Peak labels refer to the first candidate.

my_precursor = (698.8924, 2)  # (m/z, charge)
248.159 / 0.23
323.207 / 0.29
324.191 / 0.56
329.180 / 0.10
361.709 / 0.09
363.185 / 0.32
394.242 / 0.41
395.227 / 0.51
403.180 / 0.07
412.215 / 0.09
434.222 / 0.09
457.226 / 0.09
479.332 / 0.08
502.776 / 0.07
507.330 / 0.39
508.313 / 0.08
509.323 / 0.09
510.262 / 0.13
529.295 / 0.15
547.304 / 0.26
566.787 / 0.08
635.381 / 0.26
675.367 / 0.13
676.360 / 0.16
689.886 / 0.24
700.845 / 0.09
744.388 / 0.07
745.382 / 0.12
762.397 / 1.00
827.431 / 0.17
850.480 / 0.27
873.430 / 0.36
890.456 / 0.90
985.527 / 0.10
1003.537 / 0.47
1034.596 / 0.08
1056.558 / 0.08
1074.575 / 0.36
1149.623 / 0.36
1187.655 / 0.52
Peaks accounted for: no assignments
Candidate sequences: not identified

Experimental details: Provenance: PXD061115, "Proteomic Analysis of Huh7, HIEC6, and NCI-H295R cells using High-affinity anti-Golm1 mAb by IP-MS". The analysed material came from Homo sapiens. Digest: trypsin. The instrument was Bruker Daltonics timsTOF series.